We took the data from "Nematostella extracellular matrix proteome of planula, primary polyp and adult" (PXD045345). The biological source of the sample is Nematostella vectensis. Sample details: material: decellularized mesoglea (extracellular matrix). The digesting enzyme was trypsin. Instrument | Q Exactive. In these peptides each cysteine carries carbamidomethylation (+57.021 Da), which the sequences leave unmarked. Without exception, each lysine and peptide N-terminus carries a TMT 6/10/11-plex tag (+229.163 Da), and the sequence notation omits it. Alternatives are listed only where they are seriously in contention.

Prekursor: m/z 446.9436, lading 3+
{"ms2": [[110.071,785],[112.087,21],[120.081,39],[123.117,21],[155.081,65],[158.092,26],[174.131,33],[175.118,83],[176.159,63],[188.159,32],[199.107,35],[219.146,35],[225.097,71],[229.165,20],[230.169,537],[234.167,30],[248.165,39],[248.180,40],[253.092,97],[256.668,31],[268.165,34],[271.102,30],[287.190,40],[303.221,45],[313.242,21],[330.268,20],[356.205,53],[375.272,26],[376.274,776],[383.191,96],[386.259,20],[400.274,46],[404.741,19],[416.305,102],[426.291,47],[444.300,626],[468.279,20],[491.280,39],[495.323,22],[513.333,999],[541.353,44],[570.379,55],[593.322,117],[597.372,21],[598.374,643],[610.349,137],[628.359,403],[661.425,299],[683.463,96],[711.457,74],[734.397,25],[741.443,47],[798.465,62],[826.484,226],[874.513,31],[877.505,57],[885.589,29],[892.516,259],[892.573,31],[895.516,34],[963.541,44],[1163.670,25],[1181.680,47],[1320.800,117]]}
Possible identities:
1. TLPGLDHK: almost certain, 99%
Calculated mass: 1337.8073 Da | Mass error: +1.3 ppm | Intensity explained: 77% | Bond coverage: 6 of 7 | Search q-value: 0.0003 | Source protein: Trans-1,2-dihydrobenzene-1,2-diol dehydrogenase (NEMVEDRAFT_v1g172894, A7SPL2) | Observed mass: 1337.809 Da | Order not fixed by the main ion series: T1-L2
Identified fragments:
| m/z | ion |
|---|---|
| 110.071 | imm(H) |
| 155.081 | internal PG |
| 225.097 | internal DH-CO |
| 230.169 | cleaved tag |
| 253.092 | internal DH |
| 268.165 | internal LPG |
| 303.221 | a1 |
| 376.274 | y1 |
| 383.191 | internal PGLD |
| 416.305 | a2 |
| 426.291 | b2-H2O |
| 444.300 | b2 |
| 495.323 | y2-H2O |
| 513.333 | y2 |
| 541.353 | b3 |
| 570.379 | a4 |
| 598.374 | b4 |
| 610.349 | y3-H2O |
| 628.359 | y3 |
| 683.463 | a5 |
| 711.457 | b5 |
| 741.443 | y4 |
| 798.465 | y5 |
| 826.484 | b6 |
| 877.505 | y6-H2O |
| 895.516 | y6 |
| 963.541 | b7 |